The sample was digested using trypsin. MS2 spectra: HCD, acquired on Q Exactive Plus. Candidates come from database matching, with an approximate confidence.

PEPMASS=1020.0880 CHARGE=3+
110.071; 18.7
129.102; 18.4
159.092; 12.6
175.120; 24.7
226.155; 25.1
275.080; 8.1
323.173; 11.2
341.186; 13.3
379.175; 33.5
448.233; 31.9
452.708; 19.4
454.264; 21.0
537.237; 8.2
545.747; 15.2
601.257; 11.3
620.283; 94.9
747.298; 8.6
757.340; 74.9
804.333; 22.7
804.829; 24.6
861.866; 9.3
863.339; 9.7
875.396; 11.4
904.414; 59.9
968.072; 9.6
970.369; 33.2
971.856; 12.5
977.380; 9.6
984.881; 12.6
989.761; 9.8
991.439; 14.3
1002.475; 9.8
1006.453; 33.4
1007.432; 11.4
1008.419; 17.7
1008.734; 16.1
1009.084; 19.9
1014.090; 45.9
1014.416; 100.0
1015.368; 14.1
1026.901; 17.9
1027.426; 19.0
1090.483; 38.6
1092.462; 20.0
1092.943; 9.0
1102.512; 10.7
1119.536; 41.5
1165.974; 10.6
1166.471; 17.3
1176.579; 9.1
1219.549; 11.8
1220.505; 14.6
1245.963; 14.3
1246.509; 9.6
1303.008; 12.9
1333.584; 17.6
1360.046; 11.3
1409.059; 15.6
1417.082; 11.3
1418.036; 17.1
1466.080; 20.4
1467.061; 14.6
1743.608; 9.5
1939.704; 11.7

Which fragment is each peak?
ion	m/z
y1 +R	175.120
y3 +C[+57.0215]I	448.233
y5 +GD	620.283
y6 +H	757.340
y6(2+)	379.175
y7 +F	904.414
y7(2+)	452.708
y8 +W	1090.483
y8(2+)	545.747
y9 +E	1219.549
y10 +N	1333.584
y11(2+) +C[+57.0215]	747.298
y12(2+) +N	804.333
y15 +GC[+57.0215]D	1939.704
y15(2+)	970.369
y16(2+) +I	1026.901
y18(2+) +FM	1165.974
y19(2+) +C[+57.0215]	1245.963
y20(2+) +N	1303.008
y22(2+) +DI	1417.082
b2 +KP	226.155
b3 +D	341.186
b4 +I	454.264
b7 +NC[+57.0215]F	875.396
b8 +M	1006.453
b9 +I	1119.536
b14(2+)	863.339
b16(2+) +NE	984.881
y8-NH3(2+)	537.237
y9-H2O(2+)	601.257
b3-H2O	323.173
b9-NH3	1102.512
prec-H2O(3+)	1014.090
prec-NH3(3+)	1014.416
internal NC[+57.0215]	275.080
immonium H	110.071
immonium W	159.092
y12(2+) M+1	804.829
y18(2+) M+1	1166.471

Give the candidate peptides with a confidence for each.
KPDINC[+57.0215]FMIGC[+57.0215]DNC[+57.0215]NEWFHGDC[+57.0215]IR, very strong, 99%

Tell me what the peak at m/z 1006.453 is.
The ion at m/z 1006.453 is b8, corresponding to the first 8 residues (KPDINCFM), charge 1+.

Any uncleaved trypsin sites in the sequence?
There are none.

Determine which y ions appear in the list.
y1, y3, y5, y6, y7, y8, y9, y10, y11, y12, y15, y16, y18, y19, y20 and y22.

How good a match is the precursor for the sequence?
Theory gives m/z 1020.0889; the error is then -0.9 ppm.